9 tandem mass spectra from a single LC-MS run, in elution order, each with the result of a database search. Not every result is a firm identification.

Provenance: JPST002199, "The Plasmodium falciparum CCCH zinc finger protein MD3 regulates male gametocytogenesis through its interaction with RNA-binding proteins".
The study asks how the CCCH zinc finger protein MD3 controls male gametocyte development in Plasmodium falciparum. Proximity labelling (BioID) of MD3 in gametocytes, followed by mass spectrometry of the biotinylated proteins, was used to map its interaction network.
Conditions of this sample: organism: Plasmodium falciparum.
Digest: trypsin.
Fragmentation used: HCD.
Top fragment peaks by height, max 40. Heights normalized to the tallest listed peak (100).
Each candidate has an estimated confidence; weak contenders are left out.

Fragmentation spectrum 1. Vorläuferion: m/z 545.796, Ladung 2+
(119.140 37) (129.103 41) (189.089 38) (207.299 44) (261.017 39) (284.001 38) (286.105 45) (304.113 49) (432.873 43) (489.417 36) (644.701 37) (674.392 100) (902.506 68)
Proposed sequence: STDISGINKR
Match confidence: 90%
Molecular formula: C44H79N15O17
Calculated mass: 1089.5778 Da
Assigned peaks:
| m/z | ion |
|---|---|
| 189.09 | b2 |
| 286.11 | b3-18 |
| 304.11 | b3 |
| 674.39 | y6 |
| 902.51 | y8 |

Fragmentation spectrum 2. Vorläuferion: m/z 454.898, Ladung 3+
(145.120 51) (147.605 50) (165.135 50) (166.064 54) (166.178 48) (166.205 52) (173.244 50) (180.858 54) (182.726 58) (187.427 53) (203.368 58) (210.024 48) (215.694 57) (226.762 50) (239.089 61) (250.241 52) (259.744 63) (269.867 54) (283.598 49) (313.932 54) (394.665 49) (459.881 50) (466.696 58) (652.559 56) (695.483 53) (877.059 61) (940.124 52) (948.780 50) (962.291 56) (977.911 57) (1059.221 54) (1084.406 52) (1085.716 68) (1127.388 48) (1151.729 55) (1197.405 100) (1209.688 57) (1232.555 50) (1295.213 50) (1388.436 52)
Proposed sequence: not identified

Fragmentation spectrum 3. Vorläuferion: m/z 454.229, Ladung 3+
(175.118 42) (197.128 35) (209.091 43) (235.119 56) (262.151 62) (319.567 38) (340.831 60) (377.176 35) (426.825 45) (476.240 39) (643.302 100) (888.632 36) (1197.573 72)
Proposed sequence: VREEEIEVDSR
Match confidence: 95%
Molecular formula: C55H93N17O23
Calculated mass: 1359.6630 Da
Assigned peaks:
| m/z | ion |
|---|---|
| 175.12 | y1 |
| 262.15 | y2 |
| 377.18 | y3 |
| 476.24 | y4 |
| 643.30 | b5 |

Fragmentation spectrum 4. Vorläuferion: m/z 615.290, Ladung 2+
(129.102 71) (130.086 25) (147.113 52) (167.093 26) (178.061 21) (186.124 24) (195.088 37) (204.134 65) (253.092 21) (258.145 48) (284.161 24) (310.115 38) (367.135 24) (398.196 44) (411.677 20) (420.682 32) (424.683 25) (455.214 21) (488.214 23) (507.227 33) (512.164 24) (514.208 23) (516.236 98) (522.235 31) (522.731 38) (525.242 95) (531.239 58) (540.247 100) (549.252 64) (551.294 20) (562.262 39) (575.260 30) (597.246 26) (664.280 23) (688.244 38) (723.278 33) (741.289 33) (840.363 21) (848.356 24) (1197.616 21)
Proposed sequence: not identified

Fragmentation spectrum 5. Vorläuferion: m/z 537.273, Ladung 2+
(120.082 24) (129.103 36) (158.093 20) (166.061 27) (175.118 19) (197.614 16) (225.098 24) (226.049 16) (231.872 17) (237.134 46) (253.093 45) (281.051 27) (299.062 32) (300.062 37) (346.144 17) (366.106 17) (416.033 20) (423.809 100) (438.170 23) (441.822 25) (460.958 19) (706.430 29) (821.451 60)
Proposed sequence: DHDTFLAVR
Match confidence: 75%
Assigned peaks:
| m/z | ion |
|---|---|
| 120.08 | imm(F) |
| 158.09 | y1-17 |
| 175.12 | y1 |
| 225.10 | a2 |
| 253.09 | b2 |
| 706.43 | y6 |
| 821.45 | y7 |

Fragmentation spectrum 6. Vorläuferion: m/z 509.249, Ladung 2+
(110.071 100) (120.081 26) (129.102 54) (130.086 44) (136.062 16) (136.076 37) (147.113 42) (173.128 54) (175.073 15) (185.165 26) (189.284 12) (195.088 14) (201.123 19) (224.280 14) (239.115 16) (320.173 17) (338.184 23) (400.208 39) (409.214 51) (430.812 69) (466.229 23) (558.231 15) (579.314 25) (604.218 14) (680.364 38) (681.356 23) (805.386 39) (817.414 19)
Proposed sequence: no confident match

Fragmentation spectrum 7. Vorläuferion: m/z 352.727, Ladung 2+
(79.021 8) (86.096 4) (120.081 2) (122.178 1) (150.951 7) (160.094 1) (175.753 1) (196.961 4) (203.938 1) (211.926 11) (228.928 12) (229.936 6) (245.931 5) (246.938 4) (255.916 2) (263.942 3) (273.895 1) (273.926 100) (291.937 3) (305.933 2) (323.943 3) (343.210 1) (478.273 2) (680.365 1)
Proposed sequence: no confident match

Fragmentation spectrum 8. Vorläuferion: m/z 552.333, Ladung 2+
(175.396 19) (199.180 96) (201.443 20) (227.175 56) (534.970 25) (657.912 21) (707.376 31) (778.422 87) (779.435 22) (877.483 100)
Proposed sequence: ILVATNLFGR
Match confidence: 85%
Molecular formula: C51H86N14O13
Calculated mass: 1102.6499 Da
Assigned peaks:
| m/z | ion |
|---|---|
| 199.18 | a2 |
| 227.18 | b2 |
| 707.38 | y6 |
| 778.42 | y7 |
| 877.48 | y8 |

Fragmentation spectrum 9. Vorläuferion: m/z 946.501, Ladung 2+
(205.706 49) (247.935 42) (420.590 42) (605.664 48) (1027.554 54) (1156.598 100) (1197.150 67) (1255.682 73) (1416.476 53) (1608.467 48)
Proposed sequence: AFTGFIVEADTPGIQIGR
Match confidence: 60%
Assigned peaks:
| m/z | ion |
|---|---|
| 1027.55 | y10 |
| 1156.60 | y11 |
| 1255.68 | y12 |